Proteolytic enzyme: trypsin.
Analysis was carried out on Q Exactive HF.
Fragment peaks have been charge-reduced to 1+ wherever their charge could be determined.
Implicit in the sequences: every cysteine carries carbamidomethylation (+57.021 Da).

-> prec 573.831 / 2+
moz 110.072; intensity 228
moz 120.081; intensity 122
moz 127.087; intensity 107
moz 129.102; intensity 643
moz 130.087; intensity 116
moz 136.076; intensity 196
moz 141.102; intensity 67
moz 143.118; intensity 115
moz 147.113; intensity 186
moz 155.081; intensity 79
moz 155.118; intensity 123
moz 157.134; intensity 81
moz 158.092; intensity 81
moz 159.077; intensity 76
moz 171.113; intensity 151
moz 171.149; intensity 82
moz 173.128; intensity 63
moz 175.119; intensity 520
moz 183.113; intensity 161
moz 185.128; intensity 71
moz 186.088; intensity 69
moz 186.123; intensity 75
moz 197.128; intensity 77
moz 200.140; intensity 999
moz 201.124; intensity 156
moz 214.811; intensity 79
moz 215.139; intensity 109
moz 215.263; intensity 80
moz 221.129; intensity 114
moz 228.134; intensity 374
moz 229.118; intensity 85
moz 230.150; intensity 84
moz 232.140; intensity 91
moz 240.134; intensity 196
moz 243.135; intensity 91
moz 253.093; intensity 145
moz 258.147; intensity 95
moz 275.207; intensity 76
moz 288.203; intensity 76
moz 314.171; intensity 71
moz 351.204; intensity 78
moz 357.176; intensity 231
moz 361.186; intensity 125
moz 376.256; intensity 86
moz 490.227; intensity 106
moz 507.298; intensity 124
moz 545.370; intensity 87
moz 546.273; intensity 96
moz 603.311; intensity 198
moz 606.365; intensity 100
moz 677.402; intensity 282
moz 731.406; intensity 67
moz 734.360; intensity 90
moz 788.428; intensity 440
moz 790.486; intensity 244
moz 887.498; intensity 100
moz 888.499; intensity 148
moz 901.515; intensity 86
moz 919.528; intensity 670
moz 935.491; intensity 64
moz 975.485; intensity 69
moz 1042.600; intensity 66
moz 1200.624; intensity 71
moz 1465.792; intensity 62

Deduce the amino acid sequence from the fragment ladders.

Converting the precursor at m/z 573.831 (2+) to neutral mass gives 1145.647 Da.

y ions in order from the C-terminus, measured from water plus a proton (19.018):
y1 147.113: +128.095 = K
y2 275.207: +128.094 = K
y3 376.256: +101.049 = T
y4 507.298: +131.042 = M
y5 606.365: +99.067 = V
y6 677.402: +71.037 = A
y7 790.486: +113.084 = L/I
y8 919.528: +129.042 = E
Taking the last y ion from MH+ leaves 227.13 = possibly A + R, or L/I + N, or Q + V

b ladder as read from the N-terminus, with a proton (1.007) as the base:
b2 228.134: +227.127 = possibly A + R, or L/I + N, or Q + V
b3 357.176: +129.042 = E

Sequence with mass gaps: [227.127]ELAVMTKK. Each L may be isoleucine.

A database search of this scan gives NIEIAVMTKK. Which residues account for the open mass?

NI weighs 227.127, for the gap of 227.127.
Its calculated mass is 1145.648 Da, and the precursor gives 1145.647.

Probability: 99%
Matched peaks: 129.102 (y1-18); 130.087 (y1-17); 147.113 (y1); 200.140 (a2); 228.134 (b2); 275.207 (y2); 314.171 (int EIA); 357.176 (b3); 376.256 (y3); 507.298 (y4); 606.365 (y5); 677.402 (y6); 790.486 (y7); 901.515 (y8-18); 919.528 (y8)